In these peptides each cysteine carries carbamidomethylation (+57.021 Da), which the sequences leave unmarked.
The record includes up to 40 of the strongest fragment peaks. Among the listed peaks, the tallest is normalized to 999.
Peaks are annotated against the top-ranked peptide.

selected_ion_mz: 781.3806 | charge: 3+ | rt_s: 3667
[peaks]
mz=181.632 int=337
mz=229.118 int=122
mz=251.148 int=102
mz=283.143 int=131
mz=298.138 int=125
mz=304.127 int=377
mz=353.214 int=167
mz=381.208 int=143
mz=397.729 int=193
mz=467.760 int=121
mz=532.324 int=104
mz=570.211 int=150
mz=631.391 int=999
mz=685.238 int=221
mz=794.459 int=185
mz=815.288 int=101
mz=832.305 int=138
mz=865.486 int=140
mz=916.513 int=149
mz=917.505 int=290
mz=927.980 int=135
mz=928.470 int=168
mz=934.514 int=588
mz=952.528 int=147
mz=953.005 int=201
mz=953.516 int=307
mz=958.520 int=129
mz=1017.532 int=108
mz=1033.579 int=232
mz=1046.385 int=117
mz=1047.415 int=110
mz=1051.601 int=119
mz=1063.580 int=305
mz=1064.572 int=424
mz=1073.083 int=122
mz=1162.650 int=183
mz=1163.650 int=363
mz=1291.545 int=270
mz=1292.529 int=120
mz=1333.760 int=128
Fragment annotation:
mz,ion
1291.55,y11
251.15,b2 +HL
532.32,b5 +PAL
631.39,b6 +V
794.46,b7 +Y
397.73,b7^2
865.49,b8 +A
952.53,b9 +S
1051.60,b10 +V
229.12,y2-NH3
934.51,b9-H2O
467.76,b9-H2O^2
1033.58,b10-H2O
570.21,int PNEND
685.24,int PNENDD
Suggested sequence: HLPALVYASVPNENDDFVDNL
Assignment confidence: fairly high, 90%
Modified residues: none | Elemental formula: C105H156N26O35 | Intensity explained: 43% | Bond coverage: 7 of 20 | Protein: Vacuolar transporter chaperone 3 complex subunit 3 (VTC3, Q02725) | Location: 227-247 | Taxon: Saccharomyces cerevisiae | Observed mass: 2341.120 Da | Order not fixed by the main ion series: H1-L2, P3-L5, P11-L21

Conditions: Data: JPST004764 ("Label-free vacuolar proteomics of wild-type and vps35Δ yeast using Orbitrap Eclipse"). Species of origin: Saccharomyces cerevisiae. The study asks which proteins, especially retromer cargoes, accumulate in the vacuole when the retromer subunit Vps35 is missing. Vacuoles were isolated from wild-type and vps35 deletion budding yeast grown to stationary phase and compared by label-free proteomics. The sample: strain: BY4741; material: isolated vacuoles; genotype: wild type; time: stationary phase. Digestion protease: trypsin. The fragmentation method was HCD, and the measurements were made on Orbitrap Eclipse.